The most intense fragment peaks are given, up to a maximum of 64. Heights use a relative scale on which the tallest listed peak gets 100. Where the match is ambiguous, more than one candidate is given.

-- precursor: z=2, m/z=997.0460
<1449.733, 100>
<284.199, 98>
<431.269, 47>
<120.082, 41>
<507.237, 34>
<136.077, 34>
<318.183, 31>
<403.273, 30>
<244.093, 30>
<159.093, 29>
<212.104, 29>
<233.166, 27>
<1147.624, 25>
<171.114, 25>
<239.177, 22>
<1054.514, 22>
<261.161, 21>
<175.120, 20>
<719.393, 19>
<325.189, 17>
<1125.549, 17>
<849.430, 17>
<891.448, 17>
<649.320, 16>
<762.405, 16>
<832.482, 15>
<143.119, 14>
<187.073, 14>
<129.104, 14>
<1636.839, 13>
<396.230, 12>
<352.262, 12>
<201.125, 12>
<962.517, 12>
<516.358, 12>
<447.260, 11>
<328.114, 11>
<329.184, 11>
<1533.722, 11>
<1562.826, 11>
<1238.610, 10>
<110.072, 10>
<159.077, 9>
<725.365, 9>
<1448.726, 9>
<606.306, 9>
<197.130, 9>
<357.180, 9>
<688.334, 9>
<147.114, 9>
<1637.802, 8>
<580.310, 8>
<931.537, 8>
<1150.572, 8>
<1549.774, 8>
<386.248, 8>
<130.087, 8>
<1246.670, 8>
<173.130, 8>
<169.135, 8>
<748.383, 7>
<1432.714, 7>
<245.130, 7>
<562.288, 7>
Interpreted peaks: y1 (147.114), y4 (447.260), y5 (562.288), y6 (649.320), y7 (762.405), y8 (891.448), y9 (1054.514), y10 (1125.549), y13 (1449.733), y13++ (725.365), y14 (1562.826), b2 (171.114), b3 (284.199), b4 (431.269), y1-H2O (129.104), y1-NH3 (130.087), y13-NH3 (1432.714), a2 (143.119), a4 (403.273), internal LS-CO (173.130), internal LS (201.125), internal PN (212.104), internal IF-CO (233.166), internal IF (261.161), internal LPN (325.189), internal PNLA (396.230), internal PNLAYE (688.334), immonium F (120.082), immonium Y (136.077)
Peptide candidates:
#1 GLIFLPNLAYELSDSNVK (prob. 99%)
Mods: none | Theoretical neutral mass: 1992.0568 Da | Precursor error: +10.4 ppm | Bonds covered: 12 of 17 | From protein: RING-type E3 ubiquitin transferase (CAALFM_C304970CA, Q5AND8) | Species: Candida albicans | Observed mass: 1992.077 Da

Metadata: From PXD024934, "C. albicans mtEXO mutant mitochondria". The sample under study is from Candida albicans. Conditions of this sample: material: isolated mitochondria; extract: FASP trypsin digest. The proteins were cleaved with trypsin. These are HCD spectra acquired on LTQ Orbitrap Elite.